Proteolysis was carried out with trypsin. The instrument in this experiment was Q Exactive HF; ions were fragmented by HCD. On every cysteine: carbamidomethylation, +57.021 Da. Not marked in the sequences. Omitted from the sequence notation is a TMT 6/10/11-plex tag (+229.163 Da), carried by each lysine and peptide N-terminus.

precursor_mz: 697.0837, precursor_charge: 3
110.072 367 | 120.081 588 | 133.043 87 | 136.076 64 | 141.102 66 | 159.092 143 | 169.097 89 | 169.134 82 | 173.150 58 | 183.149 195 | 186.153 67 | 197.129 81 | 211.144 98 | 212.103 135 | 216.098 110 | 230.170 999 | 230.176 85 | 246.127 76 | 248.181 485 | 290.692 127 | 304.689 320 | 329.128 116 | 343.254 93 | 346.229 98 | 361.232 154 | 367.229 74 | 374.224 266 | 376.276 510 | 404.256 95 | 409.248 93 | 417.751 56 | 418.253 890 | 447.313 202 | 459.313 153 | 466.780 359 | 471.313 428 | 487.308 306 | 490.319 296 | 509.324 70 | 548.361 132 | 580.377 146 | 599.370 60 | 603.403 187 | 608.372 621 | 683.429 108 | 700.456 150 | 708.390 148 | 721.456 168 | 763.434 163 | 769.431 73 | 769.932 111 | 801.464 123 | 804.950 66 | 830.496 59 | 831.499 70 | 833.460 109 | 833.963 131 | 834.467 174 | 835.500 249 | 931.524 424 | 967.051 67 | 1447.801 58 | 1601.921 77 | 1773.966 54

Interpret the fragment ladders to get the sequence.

Neutral mass 2088.229 Da (precursor m/z 697.0837, 3+).

y ions, from the C-terminus, starting at water plus a proton (19.018):
y1 376.276: +357.258 = K(+229.16)
y2 490.319: +114.043 = N
y3 603.403: +113.084 = L/I
y4 763.434: +160.031 = C(+57.02)
y5 834.467: +71.033 = A
y6 931.524: +97.057 = P
What is left from the last y ion to MH+: 1157.71 = a gap that this step does not resolve

b series | from N-terminus | start H+ (1.007):
b1 343.254: +342.247 = L/I with the terminal +229.16
b2 471.313: +128.059 = Q
b3 608.372: +137.059 = H
b4 721.456: +113.084 = L/I
b5 835.500: +114.044 = N

From b 835.500, y 931.524 and the neutral mass: 323.22 = a gap that this step does not resolve

Result: LQHLN[323.22]PACLNK, incomplete where a mass is shown. Each L may be isoleucine.

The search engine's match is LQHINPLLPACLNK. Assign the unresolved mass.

323.22 = PLL (calculated 323.221)
Calculated mass 2088.228 Da; observed 2088.229 Da.

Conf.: secure
Annotation: 110.072 H immonium; 133.043 C(cam) immonium; 141.102 internal PA-CO; 169.097 internal PA; 183.149 internal PL-CO; 211.144 internal PL; 212.103 internal NP; 230.170 cleaved tag; 304.689 b3^2+; 329.128 internal PAC; 343.254 b1; 361.232 b4^2+; 376.276 y1; 409.248 b5-H2O^2+; 418.253 b5^2+; 466.780 b6^2+; 471.313 b2; 490.319 y2; 580.377 a3; 603.403 y3; 608.372 b3; 721.456 b4; 763.434 y4; 834.467 y5; 835.500 b5; 931.524 y6